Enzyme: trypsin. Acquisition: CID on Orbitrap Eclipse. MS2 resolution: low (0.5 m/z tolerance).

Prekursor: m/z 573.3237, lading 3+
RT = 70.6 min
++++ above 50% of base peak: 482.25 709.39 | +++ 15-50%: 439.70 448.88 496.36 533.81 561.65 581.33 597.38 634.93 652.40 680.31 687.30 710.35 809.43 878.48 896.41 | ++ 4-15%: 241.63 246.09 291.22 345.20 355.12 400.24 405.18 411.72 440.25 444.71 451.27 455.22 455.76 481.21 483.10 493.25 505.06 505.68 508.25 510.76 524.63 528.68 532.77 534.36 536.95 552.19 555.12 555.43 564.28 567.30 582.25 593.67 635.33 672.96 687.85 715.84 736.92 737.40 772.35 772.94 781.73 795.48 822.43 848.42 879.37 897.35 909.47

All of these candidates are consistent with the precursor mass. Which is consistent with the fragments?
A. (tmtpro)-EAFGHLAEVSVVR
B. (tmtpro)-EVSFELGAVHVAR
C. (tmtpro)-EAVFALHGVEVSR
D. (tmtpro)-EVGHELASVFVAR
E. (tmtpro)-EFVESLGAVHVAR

(tmtpro)-EFVESLGAVHVAR, candidate E. Number of matched b and y ions: 7 for A, 17 for B, 7 for C, 9 for D and 19 for E.

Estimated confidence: firm
Matched peaks: {"241.63": "y4^2", "246.09": "y2", "345.20": "y3", "355.12": "y7^2", "411.72": "y8^2", "455.22": "y9^2", "482.25": "y4", "483.10": "y4 isotope", "496.36": "b6-H2O^2", "533.81": "b7^2", "567.30": "parent-H2O^3", "581.33": "y5 or b2", "635.33": "y6-NH3", "652.40": "y6 or a3", "680.31": "b3", "687.30": "b10^2", "709.39": "y7", "710.35": "y7 isotope", "737.40": "b11^2", "772.35": "b12^2", "809.43": "b4", "822.43": "y8", "878.48": "b5-H2O", "879.37": "b5-H2O isotope", "896.41": "b5", "897.35": "b5 isotope", "909.47": "y9"}